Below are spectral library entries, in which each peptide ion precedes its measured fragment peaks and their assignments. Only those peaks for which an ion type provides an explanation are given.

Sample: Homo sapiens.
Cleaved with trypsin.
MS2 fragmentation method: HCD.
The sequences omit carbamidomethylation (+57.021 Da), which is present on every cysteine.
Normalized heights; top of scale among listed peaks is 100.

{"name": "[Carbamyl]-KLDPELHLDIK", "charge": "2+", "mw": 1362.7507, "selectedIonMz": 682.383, "mass": [102.055,110.072,129.102,130.087,147.113,172.107,242.187,260.197,267.181,268.165,285.193,340.187,357.212,366.176,375.224,383.193,400.219,477.245,479.262,482.773,488.306,544.274,590.329,625.368,705.356,722.377,738.447,964.545,1061.551,1079.577], "intensity": [5,16,100,14,33,7,7,38,10,6,8,6,9,11,9,37,12,11,12,7,10,10,14,17,37,6,11,53,5,10], "assignment": ["imm. E","imm. H","y1-18","y1-17","y1","b1","y2-18","y2","b2-18","b2-17","b2","internal-PEL","y3-18","internal-HLD","y3","b3-17","b3","internal-PELH","b4-18","y8^2","y4","b9-17^2","internal-PELHL","y5","internal-PELHLD","b6-17","y6","y8","y9-18","y9"]}
ID confidence: 0.99